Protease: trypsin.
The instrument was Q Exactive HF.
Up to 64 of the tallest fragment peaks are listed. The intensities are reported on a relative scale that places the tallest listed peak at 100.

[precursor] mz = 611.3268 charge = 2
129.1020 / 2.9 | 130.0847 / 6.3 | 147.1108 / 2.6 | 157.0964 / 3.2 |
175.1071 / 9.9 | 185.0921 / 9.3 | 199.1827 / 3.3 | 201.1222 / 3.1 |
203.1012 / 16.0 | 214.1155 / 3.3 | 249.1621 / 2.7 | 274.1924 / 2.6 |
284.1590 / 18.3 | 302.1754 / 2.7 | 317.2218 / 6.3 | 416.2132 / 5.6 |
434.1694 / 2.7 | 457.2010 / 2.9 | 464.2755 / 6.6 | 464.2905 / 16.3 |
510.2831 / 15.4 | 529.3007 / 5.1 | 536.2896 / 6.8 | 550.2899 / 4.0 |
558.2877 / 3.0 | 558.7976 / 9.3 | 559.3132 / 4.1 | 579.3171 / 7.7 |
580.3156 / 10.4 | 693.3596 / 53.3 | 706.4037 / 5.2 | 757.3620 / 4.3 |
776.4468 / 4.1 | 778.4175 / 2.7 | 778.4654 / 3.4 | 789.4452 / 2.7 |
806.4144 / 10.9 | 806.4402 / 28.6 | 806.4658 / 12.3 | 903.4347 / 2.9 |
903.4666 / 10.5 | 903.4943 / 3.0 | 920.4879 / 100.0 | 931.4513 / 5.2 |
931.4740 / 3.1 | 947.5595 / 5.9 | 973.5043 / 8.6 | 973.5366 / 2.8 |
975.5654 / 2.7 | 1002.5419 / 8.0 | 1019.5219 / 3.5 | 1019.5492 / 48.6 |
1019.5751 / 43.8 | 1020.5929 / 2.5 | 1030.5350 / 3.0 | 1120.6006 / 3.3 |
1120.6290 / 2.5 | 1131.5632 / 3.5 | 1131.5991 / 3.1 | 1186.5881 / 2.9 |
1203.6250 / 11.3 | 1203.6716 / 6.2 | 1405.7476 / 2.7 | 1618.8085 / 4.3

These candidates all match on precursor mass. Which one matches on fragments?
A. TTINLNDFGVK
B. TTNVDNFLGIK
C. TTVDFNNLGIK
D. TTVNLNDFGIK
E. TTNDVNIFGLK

Answer: D

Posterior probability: 0.99
Fragment assignments:
y(1)-H2O 129.10
y(1)-NH3 130.08
y(1) 147.11
a(2) 175.11
b(2)-H2O 185.09
internal TV 201.12
b(2) 203.10
b(3)-H2O 284.16
b(3) 302.18
y(3) 317.22
b(4) 416.21
internal NDFG 434.17
y(4) 464.29
y(9)++ 510.28
b(5) 529.30
y(5) 579.32
y(6) 693.36
y(7) 806.44
y(8)-NH3 903.47
y(8) 920.49
y(9)-NH3 1002.54
y(9) 1019.55
y(10) 1120.60